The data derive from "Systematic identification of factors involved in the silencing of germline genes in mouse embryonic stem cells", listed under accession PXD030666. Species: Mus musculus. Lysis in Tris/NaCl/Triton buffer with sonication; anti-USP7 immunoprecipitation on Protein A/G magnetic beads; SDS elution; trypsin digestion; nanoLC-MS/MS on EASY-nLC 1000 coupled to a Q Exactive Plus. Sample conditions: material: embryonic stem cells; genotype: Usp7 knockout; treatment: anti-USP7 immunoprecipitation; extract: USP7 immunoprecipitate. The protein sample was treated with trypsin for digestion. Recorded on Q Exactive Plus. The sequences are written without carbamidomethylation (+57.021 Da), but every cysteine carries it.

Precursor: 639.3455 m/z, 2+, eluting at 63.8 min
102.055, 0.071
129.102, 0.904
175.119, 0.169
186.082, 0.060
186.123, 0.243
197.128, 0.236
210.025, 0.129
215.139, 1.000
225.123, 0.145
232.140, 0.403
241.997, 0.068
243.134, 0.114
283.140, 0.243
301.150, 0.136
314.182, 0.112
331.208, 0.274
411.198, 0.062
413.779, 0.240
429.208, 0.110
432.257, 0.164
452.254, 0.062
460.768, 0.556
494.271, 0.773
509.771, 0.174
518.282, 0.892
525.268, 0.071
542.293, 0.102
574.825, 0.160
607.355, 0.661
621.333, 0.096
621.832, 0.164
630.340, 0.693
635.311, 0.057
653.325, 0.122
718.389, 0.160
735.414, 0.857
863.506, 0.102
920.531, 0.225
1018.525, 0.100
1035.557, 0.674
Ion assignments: {"175.119": "y1 +R", "232.140": "y2 +G", "331.208": "y3 +V", "494.271": "y4 +Y", "607.355": "y5 +I", "735.414": "y6 +Q", "863.506": "y7 +K", "432.257": "y7^2+", "920.531": "y8 +G", "460.768": "y8^2+", "1035.557": "y9 +N(+0.98)", "518.282": "y9^2+", "574.825": "y10^2+ +L", "243.134": "b2 +EL", "314.182": "y3-NH3", "718.389": "y6-NH3", "452.254": "y8-NH3^2+", "1018.525": "y9-NH3", "509.771": "y9-NH3^2+", "225.123": "b2-H2O", "525.268": "b5-H2O", "653.325": "b6-H2O", "102.055": "a1", "215.139": "a2", "630.340": "p-H2O^2+", "186.123": "internal GK", "301.150": "internal N(+0.98)GK", "429.208": "internal N(+0.98)GKQ"}
Top hit: ELN(+0.98)GKQIYVGR
Conf.: high, 99%
Calculated mass: 1276.6776 Da | Backbone bonds with an ion: 10 of 10 | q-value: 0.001 | Protein match: Polyadenylate-binding protein 1 (Pabpc1, P29341) | Protein positions: 255-265 | Species: Mus musculus | Measured neutral mass: 1276.676 Da